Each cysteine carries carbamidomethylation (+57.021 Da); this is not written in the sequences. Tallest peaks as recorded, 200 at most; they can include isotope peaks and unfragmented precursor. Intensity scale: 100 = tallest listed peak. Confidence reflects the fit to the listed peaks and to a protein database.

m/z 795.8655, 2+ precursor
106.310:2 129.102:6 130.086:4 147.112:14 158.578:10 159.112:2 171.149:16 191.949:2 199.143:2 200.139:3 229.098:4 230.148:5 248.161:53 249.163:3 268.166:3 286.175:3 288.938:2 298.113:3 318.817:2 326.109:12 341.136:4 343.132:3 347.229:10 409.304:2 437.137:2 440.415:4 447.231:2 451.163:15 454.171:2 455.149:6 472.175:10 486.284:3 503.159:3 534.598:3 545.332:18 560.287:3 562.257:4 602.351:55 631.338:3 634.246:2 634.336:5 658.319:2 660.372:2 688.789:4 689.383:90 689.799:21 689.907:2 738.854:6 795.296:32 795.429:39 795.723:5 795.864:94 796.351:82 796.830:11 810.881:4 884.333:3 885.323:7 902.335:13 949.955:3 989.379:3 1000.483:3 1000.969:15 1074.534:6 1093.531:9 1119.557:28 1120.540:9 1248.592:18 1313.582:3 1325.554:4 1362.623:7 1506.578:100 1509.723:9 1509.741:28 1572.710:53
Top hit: EQEEEEQKEREK (about even, 60%)
Ion assignments: 147.112 (y1) | 689.383 (y5) | 902.335 (b7) | 129.102 (y1-H2O) | 130.086 (y1-NH3) | 658.319 (y10-H2O²⁺) | 884.333 (b7-H2O) | 885.323 (b7-NH3) | 795.864 (precursor²⁺)

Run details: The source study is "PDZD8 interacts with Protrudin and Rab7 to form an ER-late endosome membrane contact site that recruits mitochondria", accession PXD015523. The sample comes from Homo sapiens. Digestion enzyme: trypsin. Run on Q Exactive Plus. Peaks come from MaxQuant's processed lists, in which most multiply charged fragments are given as 1+.